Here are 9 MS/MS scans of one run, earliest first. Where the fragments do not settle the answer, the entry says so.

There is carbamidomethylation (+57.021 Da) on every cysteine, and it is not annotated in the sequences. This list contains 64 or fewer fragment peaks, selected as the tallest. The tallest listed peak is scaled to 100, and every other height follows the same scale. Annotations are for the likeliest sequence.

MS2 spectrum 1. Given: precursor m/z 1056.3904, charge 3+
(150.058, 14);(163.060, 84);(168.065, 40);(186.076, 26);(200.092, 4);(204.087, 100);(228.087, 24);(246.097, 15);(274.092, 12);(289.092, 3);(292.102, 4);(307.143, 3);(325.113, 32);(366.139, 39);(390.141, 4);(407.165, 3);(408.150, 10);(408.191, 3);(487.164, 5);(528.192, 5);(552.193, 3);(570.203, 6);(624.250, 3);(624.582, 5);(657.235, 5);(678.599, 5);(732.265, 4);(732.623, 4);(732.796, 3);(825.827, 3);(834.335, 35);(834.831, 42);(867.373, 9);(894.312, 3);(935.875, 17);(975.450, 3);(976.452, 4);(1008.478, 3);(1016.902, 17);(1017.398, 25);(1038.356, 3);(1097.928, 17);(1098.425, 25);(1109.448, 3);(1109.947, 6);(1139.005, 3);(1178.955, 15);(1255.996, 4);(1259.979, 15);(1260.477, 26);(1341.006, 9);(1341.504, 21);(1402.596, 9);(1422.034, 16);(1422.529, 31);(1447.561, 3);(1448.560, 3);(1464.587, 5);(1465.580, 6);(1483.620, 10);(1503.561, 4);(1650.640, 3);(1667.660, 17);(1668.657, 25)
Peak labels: no assignments
Hits: not identified

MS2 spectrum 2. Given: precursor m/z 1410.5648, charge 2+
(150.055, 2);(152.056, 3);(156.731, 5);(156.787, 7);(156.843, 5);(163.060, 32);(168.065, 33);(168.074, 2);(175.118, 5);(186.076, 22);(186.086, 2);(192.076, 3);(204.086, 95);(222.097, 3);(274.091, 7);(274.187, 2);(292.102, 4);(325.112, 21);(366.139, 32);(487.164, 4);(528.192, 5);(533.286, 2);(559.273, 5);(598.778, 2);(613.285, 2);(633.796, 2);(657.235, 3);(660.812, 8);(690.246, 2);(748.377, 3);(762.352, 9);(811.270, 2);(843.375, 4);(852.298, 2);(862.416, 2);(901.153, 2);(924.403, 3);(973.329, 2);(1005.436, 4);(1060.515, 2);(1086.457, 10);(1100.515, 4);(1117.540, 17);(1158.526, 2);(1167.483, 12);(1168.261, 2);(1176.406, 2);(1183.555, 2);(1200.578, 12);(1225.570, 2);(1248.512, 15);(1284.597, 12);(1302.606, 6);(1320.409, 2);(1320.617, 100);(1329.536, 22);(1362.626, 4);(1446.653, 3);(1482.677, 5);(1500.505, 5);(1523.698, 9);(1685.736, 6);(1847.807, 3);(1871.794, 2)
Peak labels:
mz,ion
175.118,y1 +R
274.187,y2 +V
533.286,y4 +CV
748.377,y6 +NT
862.416,y7 +N
1060.515,y9 +PT
168.065,HexNAc-2H2O
186.076,HexNAc-H2O
204.086,HexNAc
366.139,HexHexNAc
528.192,Hex2HexNAc
559.273,Y0²⁺
660.812,Y1²⁺
762.352,Y2²⁺
843.375,Y3²⁺
924.403,Y4²⁺
1005.436,Y5²⁺
1117.540,Y0
1320.617,Y1
1523.698,Y2
1685.736,Y3
1847.807,Y4
Hits: {"GPTNNTCVVR, glycosylated (about 1703 Da of glycan, composition uncertain)": 0.90}

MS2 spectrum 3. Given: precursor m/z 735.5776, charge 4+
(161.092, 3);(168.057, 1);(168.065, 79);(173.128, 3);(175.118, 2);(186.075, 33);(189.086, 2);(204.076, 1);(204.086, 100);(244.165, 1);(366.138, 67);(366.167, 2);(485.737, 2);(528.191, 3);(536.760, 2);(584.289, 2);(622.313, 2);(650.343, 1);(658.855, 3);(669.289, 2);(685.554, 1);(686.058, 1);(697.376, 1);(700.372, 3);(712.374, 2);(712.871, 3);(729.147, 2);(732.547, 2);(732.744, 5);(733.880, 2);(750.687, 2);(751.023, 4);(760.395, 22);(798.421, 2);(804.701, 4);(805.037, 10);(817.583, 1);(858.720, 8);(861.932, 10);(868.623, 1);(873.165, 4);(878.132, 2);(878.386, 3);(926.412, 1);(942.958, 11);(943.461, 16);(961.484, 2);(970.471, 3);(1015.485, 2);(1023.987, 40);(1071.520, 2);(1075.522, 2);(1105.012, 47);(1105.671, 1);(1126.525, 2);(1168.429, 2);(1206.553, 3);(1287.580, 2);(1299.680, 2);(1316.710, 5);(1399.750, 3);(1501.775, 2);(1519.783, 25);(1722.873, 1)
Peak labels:
mz,ion
175.118,y1 +R
584.289,y5
697.376,y6 +L
798.421,y7 +T
961.484,y8 +Y
1075.522,y9 +N
168.065,HexNAc-2H2O
186.075,HexNAc-H2O
204.086,HexNAc
366.138,HexHexNAc
528.191,Hex2HexNAc
658.855,Y0²⁺
760.395,Y1²⁺
861.932,Y2²⁺
942.958,Y3²⁺
1023.987,Y4²⁺
1105.012,Y5²⁺
1316.710,Y0
1519.783,Y1
1722.873,Y2
943.461,Y3²⁺ isotope
Hits: {"KLN[Glycan:HexNAc4Hex5]YTLSQGHR": 0.90}
Formula: C119H195N23O62; Precursor mass error: -0.0 ppm; Intensity explained: 81%; Cleavages seen: 6 of 10; Order not fixed by the main ion series: K1-L2, S7-H10

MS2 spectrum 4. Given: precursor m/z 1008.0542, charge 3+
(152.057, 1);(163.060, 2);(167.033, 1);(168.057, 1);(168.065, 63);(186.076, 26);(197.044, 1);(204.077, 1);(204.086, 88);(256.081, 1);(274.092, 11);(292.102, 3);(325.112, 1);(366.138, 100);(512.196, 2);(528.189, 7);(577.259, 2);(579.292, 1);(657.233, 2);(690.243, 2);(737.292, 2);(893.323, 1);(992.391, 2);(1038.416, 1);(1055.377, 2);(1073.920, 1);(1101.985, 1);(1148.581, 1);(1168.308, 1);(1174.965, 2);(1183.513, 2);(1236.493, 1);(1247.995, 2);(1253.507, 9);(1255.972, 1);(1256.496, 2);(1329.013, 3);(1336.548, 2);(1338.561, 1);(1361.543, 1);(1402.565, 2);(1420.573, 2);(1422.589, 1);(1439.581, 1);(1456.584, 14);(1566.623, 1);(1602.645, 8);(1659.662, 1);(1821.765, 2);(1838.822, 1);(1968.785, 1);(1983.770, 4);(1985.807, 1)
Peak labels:
mz,ion
577.259,y4
737.292,y5 +C
1038.416,y8 +TAE
168.065,HexNAc-2H2O
186.076,HexNAc-H2O
204.086,HexNAc
366.138,HexHexNAc
512.196,HexHexNAcFuc
528.189,Hex2HexNAc
992.391,Y4²⁺
1253.507,Y0
1456.584,Y1
1602.645,Y1+Fuc
1659.662,Y2
1983.770,Y4
Hits: {"NTTAECWDEK, glycosylated (about 1769 Da of glycan, composition uncertain)": 0.90}

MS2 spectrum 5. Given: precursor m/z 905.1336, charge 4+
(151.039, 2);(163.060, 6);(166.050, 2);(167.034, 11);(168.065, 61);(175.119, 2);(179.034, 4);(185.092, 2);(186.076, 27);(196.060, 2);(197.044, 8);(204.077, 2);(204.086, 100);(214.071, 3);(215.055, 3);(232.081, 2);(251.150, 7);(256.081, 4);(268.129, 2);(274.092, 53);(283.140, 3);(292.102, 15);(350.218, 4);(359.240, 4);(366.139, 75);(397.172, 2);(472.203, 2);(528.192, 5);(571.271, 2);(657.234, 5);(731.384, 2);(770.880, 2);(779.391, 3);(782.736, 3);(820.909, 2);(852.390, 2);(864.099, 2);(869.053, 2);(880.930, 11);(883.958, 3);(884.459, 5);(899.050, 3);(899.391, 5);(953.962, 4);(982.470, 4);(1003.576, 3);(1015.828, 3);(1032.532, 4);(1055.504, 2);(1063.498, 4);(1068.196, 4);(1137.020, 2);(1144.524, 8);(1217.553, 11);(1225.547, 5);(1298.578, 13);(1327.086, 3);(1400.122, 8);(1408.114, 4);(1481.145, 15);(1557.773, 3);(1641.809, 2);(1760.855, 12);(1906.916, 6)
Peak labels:
mz,ion
175.119,y1 +R
359.240,y3 +AL
251.150,b2 +LH
350.218,b3 +V
168.065,HexNAc-2H2O
186.076,HexNAc-H2O
204.086,HexNAc
274.092,NeuAc-H2O
292.102,NeuAc
366.139,HexHexNAc
528.192,Hex2HexNAc
657.234,HexHexNAcNeuAc
779.391,Y0²⁺
880.930,Y1²⁺
953.962,Y1+Fuc²⁺
982.470,Y2²⁺
1055.504,Y2+Fuc²⁺
1063.498,Y3²⁺
1144.524,Y4²⁺
1225.547,Y5²⁺
1557.773,Y0
1760.855,Y1
1906.916,Y1+Fuc
Hits: {"LHVGNYN[Glycan:HexNAc4Hex5Fuc1NeuAc1]GTAGDALR": 0.90}
Formula: C145H233N27O79; Precursor mass error: +0.2 ppm; Intensity explained: 72%; Cleavages seen: 4 of 14; Order not fixed by the main ion series: L1-H2, G4-D12, A13-L14

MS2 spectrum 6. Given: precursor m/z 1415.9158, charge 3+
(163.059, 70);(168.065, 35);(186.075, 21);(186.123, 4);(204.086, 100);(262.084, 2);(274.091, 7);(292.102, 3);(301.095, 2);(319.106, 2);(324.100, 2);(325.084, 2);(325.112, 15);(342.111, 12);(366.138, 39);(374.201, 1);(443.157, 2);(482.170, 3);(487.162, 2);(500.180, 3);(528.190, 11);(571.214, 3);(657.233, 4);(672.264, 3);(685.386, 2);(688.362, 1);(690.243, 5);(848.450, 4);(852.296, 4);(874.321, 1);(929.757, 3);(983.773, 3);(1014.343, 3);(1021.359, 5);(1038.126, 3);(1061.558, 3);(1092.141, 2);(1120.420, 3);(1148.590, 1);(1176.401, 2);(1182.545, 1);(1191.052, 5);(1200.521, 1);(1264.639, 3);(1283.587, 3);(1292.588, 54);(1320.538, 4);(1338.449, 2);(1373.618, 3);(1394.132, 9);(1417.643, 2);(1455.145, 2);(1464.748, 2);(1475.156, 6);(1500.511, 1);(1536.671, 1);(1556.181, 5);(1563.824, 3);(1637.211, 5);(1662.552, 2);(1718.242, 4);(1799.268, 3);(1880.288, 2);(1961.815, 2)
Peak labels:
mz,ion
342.111,y2 +CY
443.157,y3 +T
500.180,y4 +G
571.214,y5 +A
672.264,y6 +T
874.321,y8 +SD
1021.359,y9 +M[Oxidation]
1120.420,y10 +V
1320.538,y12 +SL
374.201,b4
685.386,b7 +PTL
848.450,b8 +Y
1061.558,b10 +NV
1148.590,b11 +S
324.100,y2-H2O
482.170,y4-H2O
168.065,HexNAc-2H2O
186.075,HexNAc-H2O
204.086,HexNAc
366.138,HexHexNAc
528.190,Hex2HexNAc
929.757,Y2³⁺
983.773,Y3³⁺
1191.052,Y0²⁺
1292.588,Y1²⁺
1394.132,Y2²⁺
1475.156,Y3²⁺
1556.181,Y4²⁺
1637.211,Y5²⁺
186.123,int(GK)
262.084,int(TC)
301.095,int(GTC-H2O)
319.106,int(GTC)
688.362,int(PTLYNV)
Hits: {"STGKPTLYNVSLVM[Oxidation]SDTAGTCY carrying about 1865 Da of N-glycan of unsettled composition": 0.90}

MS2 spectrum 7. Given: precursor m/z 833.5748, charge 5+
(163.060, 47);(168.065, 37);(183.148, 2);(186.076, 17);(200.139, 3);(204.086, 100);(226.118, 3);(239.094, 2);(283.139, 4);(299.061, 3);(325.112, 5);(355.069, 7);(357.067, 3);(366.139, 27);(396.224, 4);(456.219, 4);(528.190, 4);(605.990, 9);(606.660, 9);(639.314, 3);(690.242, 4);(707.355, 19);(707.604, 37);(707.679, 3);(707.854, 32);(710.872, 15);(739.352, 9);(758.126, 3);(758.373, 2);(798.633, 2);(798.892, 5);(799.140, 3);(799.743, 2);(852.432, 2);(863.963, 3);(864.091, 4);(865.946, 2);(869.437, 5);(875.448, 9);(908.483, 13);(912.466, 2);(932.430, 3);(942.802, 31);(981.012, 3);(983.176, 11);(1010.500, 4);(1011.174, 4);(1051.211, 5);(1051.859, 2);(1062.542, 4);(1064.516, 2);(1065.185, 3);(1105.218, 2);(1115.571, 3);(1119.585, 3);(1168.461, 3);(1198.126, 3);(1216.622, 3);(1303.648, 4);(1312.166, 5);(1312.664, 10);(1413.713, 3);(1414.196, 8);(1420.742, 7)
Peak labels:
mz,ion
456.219,y4
739.352,y6 +PW
852.432,y7 +L
1216.622,y11
863.963,y15²⁺
981.012,y17²⁺ +AY
1062.542,y18²⁺ +Y
1198.126,y21²⁺ +GTL
1010.500,b9
168.065,HexNAc-2H2O
186.076,HexNAc-H2O
204.086,HexNAc
366.139,HexHexNAc
528.190,Hex2HexNAc
707.355,Y1⁴⁺
758.126,Y2⁴⁺
798.633,Y3⁴⁺
942.802,Y1³⁺
1064.516,Y3³⁺
1312.166,Y0²⁺
1413.713,Y1²⁺
707.604,Y1⁴⁺ isotope
707.854,Y1⁴⁺ 2nd isotope
758.373,Y2⁴⁺ isotope
1312.664,Y0²⁺ isotope
Hits: {"NN[Glycan:HexNAc2Hex7]GTLYAYIFLHHAGVLPWHDGK": 0.90}
Formula: C182H271N35O76; Precursor mass error: -1.0 ppm; Intensity explained: 62%; Cleavages seen: 9 of 22; Order not fixed by the main ion series: G3-L5, A7-Y8, F10-H12, H13-V16, P18-W19, H20-K23

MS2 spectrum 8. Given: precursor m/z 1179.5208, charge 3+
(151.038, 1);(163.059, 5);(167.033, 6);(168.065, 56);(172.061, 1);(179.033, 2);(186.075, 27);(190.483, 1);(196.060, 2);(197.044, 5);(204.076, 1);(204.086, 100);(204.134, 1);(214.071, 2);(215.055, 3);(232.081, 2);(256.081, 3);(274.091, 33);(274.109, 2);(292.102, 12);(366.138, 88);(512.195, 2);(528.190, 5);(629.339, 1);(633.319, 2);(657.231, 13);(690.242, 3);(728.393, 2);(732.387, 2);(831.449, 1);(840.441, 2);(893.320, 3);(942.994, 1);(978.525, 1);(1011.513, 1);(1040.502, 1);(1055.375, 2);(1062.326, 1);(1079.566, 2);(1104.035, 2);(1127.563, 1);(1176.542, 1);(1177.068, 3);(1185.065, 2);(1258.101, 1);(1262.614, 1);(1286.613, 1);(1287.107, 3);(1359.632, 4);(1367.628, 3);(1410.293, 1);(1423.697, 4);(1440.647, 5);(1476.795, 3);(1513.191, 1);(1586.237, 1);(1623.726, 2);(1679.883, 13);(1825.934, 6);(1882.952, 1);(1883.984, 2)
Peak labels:
mz,ion
204.134,y2 +GK
633.319,y6
732.387,y7 +V
831.449,y8 +V
978.525,y9 +F
1079.566,y10 +T
728.393,b7-NH3
168.065,HexNAc-2H2O
186.075,HexNAc-H2O
204.086,HexNAc
274.091,NeuAc-H2O
292.102,NeuAc
366.138,HexHexNAc
512.195,HexHexNAcFuc
528.190,Hex2HexNAc
657.231,HexHexNAcNeuAc
840.441,Y1²⁺
1104.035,Y4²⁺
1185.065,Y5²⁺
1476.795,Y0
1679.883,Y1
1825.934,Y1+Fuc
1882.952,Y2
Hits: {"VAN[Glycan:HexNAc4Hex5Fuc1NeuAc1]LTFVVNSLDGK": 0.90}
Formula: C145H238N22O78; Precursor mass error: +2.0 ppm; Intensity explained: 82%; Cleavages seen: 6 of 13; Order not fixed by the main ion series: V1-L4, N9-D12, G13-K14

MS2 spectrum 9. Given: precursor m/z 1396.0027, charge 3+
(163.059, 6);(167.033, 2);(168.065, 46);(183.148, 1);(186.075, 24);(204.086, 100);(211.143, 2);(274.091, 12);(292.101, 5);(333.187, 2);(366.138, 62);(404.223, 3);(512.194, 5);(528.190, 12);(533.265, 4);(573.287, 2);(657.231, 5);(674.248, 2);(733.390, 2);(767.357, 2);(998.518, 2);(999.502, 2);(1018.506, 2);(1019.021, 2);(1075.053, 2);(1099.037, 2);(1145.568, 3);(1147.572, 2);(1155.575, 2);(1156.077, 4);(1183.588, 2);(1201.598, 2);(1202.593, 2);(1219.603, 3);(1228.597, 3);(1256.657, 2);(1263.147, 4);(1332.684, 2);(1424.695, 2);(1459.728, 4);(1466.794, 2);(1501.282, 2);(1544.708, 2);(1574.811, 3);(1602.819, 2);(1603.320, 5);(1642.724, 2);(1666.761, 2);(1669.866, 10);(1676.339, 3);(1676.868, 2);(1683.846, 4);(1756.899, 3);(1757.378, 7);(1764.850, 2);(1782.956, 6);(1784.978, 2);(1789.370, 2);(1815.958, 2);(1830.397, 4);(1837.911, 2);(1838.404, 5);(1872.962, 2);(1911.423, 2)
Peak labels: no assignments
Hits: unidentified

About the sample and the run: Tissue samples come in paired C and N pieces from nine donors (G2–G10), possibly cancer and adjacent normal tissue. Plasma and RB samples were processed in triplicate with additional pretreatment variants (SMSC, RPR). Protease used: trypsin. Fragmentation used: HCD.